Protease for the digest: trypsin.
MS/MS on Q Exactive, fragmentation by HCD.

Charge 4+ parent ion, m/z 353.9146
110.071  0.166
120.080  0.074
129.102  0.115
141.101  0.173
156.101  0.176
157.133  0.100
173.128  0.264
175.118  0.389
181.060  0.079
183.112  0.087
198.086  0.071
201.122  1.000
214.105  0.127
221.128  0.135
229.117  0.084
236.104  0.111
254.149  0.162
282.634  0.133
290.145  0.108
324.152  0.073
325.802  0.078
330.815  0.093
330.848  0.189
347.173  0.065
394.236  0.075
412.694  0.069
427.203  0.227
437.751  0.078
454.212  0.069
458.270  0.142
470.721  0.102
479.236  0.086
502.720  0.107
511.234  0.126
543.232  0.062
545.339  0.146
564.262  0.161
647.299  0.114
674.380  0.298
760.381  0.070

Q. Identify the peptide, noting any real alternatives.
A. DIVNM(ox)LM(ox)HHDR
Match confidence: very high, 99%

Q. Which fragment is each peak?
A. Imm-H at 110.071, y1 at 175.118, a2 at 201.122, y3(2+) at 214.105, b2 at 229.117, y4(2+) at 282.634, y2 at 290.145, y6(2+) at 412.694, y3 at 427.203, y8-CH4SO(2+) at 511.234, y8(2+) at 543.232, y4 at 564.262, y5-CH4SO at 647.299, y6-CH4SO at 760.381

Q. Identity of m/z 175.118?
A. The ion at m/z 175.118 is y1, corresponding to the last residue (R), charge 1+.